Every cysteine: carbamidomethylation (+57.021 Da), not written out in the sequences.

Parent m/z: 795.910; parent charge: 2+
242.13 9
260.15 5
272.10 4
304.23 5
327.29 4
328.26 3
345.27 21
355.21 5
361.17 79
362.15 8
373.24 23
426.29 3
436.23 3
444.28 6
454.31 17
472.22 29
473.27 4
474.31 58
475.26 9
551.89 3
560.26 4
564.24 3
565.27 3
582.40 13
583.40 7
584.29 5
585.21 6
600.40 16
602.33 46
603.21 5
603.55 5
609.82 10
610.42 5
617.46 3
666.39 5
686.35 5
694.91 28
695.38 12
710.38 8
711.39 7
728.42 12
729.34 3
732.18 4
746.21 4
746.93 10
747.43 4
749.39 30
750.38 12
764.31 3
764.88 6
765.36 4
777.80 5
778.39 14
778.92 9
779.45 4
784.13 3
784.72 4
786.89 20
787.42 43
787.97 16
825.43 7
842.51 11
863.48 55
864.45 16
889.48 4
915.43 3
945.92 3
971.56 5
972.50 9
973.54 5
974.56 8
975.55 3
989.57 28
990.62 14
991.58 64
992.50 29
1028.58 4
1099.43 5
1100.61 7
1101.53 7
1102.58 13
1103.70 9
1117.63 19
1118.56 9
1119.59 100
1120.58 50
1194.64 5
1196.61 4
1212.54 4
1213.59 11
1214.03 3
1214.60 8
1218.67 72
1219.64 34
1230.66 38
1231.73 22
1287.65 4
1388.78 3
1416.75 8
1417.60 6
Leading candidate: TTGIVQQNFQIGER
Probability: 0.99
Matched intensity: 81%; Backbone bonds with an ion: 12 of 13; From protein: Uncharacterized protein (AB1Y20_019981, A0AB34JTT7); Protein positions: 181-194; Protein's organism: Prymnesium parvum; Measured neutral mass: 1589.805 Da
Assignments: 242.13 is b3-H2O | 260.15 is b3 | 304.23 is y2 | 345.27 is a4 | 355.21 is b4-H2O | 361.17 is y3 | 362.15 is y3 13C | 373.24 is b4 | 444.28 is a5 | 454.31 is b5-H2O | 472.22 is b5 | 473.27 is b5 13C | 474.31 is y4 | 475.26 is y4 13C | 582.40 is b6-H2O | 600.40 is b6 | 602.33 is y5 | 603.21 is y5 13C | 609.82 is y10^2+ | 666.39 is y11^2+ | 694.91 is y12^2+ | 710.38 is b7-H2O | 728.42 is b7 | 729.34 is b7 13C | 749.39 is y6 | 750.38 is y6 13C | 786.89 is precursor-H2O^2+ | 825.43 is b8-NH3 | 842.51 is b8 | 863.48 is y7 | 864.45 is y7 13C | 971.56 is b9-H2O | 972.50 is b9-NH3 | 974.56 is y8-NH3 | 975.55 is y8-NH3 13C | 989.57 is b9 | 990.62 is b9 13C | 991.58 is y8 | 992.50 is y8 13C | 1100.61 is b10-NH3 | 1101.53 is y9-H2O | 1102.58 is y9-NH3 | 1103.70 is y9-NH3 13C | 1117.63 is b10 | 1118.56 is b10 13C | 1119.59 is y9 | 1120.58 is y9 13C | 1213.59 is b11-NH3 | 1218.67 is y10 | 1219.64 is y10 13C | 1230.66 is b11 | 1231.73 is b11 13C | 1287.65 is b12 | 1416.75 is b13 | 1417.60 is b13 13C

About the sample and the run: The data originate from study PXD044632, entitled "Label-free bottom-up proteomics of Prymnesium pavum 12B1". The specimen is from Prymnesium parvum. Conditions of this sample: strain: 12B1; material: lyophilized cell pellet; extract: tryptic peptides (urea/SDS lysate). Protease: trypsin. Spectra were acquired by CID fragmentation; the instrument was Orbitrap Fusion. Fragment m/z values are accurate only to about 0.5.